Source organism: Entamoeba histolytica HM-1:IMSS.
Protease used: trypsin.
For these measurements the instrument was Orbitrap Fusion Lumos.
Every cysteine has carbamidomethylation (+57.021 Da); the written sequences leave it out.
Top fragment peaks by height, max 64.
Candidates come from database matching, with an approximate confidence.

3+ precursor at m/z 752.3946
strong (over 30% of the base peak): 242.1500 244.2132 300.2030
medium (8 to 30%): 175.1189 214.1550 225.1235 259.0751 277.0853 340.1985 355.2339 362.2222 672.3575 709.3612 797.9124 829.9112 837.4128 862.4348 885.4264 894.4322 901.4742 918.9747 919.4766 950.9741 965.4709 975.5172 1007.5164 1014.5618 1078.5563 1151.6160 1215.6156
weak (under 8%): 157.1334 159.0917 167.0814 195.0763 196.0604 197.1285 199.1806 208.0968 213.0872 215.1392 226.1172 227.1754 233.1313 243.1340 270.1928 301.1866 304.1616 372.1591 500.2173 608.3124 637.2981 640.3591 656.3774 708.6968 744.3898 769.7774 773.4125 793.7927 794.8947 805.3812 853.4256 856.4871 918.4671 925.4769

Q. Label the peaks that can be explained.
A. y(1)+ +R at 175.1189 | y(5)+ at 637.2981 | y(7)+ +SL at 837.4128 | y(8)+ +Q at 965.4709 | y(9)+ +I at 1078.5563 | y(10)+ +H at 1215.6156 | y(10)++ at 608.3124 | y(11)++ +K at 672.3575 | y(14)++ +AED at 829.9112 | y(15)++ +E at 894.4322 | y(16)++ +L at 950.9741 | y(17)++ +L at 1007.5164 | b(2)+ +LQ at 242.1500 | b(3)+ +L at 355.2339 | y(7)-CH4SO+ at 773.4125 | y(8)-CH4SO+ at 901.4742 | y(9)-CH4SO+ at 1014.5618 | y(10)-CH4SO+ at 1151.6160 | y(11)-CH4SO++ at 640.3591 | y(14)-CH4SO++ at 797.9124 | y(15)-CH4SO++ at 862.4348 | y(15)-H2O++ at 885.4264 | y(16)-CH4SO++ at 918.9747 | y(17)-CH4SO++ at 975.5172 | b(2)-NH3+ at 225.1235 | b(13)-H2O++ at 744.3898 | a(2)+ at 214.1550 | internal-LL-CO at 199.1806 | internal-LE-CO at 215.1392 | internal-LL at 227.1754 | internal-LE at 243.1340 | internal-M(ox)E-H2O at 259.0751 | internal-M(ox)E at 277.0853 | y(16)-CH4SO++ isotope at 919.4766

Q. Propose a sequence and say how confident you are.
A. LQLLEAEDKHIQSLM(ox)ESVR
P(correct): 0.99
Also possible: none found

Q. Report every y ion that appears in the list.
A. y1, y5, y7, y8, y9, y10, y11, y14, y15, y16 and y17.

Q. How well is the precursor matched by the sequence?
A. The calculated value is m/z 752.3949, and the resulting error is -0.3 ppm.

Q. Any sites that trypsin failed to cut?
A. The missed-cleavage count is 1, with no cut after K9.